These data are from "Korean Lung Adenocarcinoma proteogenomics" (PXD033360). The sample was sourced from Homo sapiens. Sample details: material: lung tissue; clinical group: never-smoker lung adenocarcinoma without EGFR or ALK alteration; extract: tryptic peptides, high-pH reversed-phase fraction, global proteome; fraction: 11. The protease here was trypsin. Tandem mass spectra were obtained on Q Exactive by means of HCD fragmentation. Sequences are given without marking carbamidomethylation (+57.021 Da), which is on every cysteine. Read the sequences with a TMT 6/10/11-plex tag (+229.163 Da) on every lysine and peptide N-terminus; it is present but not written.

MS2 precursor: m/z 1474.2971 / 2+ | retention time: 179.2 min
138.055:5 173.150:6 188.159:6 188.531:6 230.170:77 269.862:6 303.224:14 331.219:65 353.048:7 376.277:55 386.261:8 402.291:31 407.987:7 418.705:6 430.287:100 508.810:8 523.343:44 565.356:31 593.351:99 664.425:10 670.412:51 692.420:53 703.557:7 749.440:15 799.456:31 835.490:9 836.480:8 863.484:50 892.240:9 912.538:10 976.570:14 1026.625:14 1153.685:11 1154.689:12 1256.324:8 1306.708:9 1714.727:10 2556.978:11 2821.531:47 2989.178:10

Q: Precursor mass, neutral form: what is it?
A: From (m/z − 1.00728) × 2 we get 2946.580 Da.

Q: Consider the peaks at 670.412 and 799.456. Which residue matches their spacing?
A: With a residue mass of 129.043, glutamate (E) matches the gap of 129.044.

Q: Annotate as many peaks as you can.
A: 376.277 (y1+ +K) | 523.343 (y2+ +F) | 670.412 (y3+ +F) | 799.456 (y4+ +E) | 912.538 (y5+ +L) | 1153.685 (y7+ +QL) | 331.219 (b1+ +T) | 430.287 (b2+ +V) | 593.351 (b3+ +Y) | 692.420 (b4+ +V) | 749.440 (b5+ +G) | 863.484 (b6+ +N) | 976.570 (b7+ +L) | 303.224 (a1+) | 402.291 (a2+) | 565.356 (a3+) | 664.425 (a4+) | 835.490 (a6+) | 230.170 (intact tag) | 1154.689 (y7+ isotope)

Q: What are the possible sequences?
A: TVYVGNLNSQTTTADQLLEFFK
Confidence in the match: 99%

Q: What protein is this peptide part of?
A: Splicing regulatory glutamine/lysine-rich protein 1 (SREK1, Q8WXA9), residues 67 to 88.

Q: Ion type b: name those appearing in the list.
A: b1, b2, b3, b4, b5, b6 and b7.

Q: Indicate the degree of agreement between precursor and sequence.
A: The theoretical value, m/z 1474.2945, yields a relative error of +1.8 ppm.

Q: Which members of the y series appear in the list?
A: y1, y2, y3, y4, y5 and y7.